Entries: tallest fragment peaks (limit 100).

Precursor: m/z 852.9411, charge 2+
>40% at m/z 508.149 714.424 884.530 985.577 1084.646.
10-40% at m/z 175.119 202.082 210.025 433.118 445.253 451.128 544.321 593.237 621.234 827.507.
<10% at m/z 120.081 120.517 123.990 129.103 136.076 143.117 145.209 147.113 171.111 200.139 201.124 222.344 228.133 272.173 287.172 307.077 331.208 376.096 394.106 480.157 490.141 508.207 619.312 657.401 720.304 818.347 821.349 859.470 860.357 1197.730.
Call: C[Pyro-carbamidomethyl]YSGGIVTGIGLVNGVR (likely, 75%)
Peak labels: y1 +R (175.12); y3 +GV (331.21); y4 +N (445.25); y5 +V (544.32); y6 +L (657.40); y7 +G (714.42); y8 +I (827.51); y9 +G (884.53); y10 +T (985.58); y11 +V (1084.65); y12 +I (1197.73); b2 +C[Pyro-carbamidomethyl]Y (307.08); b3 +S (394.11); b4 +G (451.13); b5 +G (508.15); b6 +I (621.23); b7 +V (720.30); b8 +T (821.35); b3-H2O (376.10); b4-H2O (433.12); b5-H2O (490.14); b9-H2O (860.36); a5 (480.16); a6 (593.24); internal GI-CO (143.12); internal GI (171.11); internal VT (201.12); internal SGG (202.08); internal GGI (228.13); immonium Y (136.08)

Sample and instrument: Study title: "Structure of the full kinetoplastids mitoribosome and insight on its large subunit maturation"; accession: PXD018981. The study covers Leishmania tarentolae and Trypanosoma cruzi cruzi. The digestion used trypsin. Spectra were recorded on Q Exactive using HCD fragmentation.